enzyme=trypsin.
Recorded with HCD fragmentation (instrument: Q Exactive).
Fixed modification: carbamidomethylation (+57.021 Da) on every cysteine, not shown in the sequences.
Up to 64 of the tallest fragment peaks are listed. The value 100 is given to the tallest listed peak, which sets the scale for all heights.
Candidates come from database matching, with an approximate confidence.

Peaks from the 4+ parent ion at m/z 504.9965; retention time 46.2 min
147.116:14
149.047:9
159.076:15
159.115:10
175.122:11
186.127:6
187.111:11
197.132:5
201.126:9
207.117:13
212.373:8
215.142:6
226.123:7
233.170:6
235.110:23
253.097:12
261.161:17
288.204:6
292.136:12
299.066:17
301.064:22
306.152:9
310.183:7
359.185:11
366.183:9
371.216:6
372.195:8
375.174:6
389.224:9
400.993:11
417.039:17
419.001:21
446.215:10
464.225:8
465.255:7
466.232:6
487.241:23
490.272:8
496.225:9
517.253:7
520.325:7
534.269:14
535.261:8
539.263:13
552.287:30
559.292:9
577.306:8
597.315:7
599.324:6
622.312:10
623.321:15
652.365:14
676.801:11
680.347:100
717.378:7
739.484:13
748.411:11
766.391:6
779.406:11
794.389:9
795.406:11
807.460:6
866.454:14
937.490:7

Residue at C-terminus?
Arginine, written R.

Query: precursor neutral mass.
2015.957 Da; that is (m/z − 1.00728) times 4.

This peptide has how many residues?
16 residues.

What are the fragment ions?
y1 +R	175.122
y2 +L	288.204
y5 +YDN	680.347
y6 +N	794.389
y7²⁺ +H	466.232
y10²⁺ +CNF	676.801
b2 +HD	253.097
b3 +L	366.183
b4 +V	465.255
b5 +S	552.287
b5-H2O	534.269

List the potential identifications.
HDLVSLCNFHNYDNLR
Reliability: 0.99
Close rivals: -

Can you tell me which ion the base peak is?
The m/z 680.347 peak is y5, meaning the last 5 residues (YDNLR), charge 1+.

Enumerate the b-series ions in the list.
b2, b3, b4 and b5.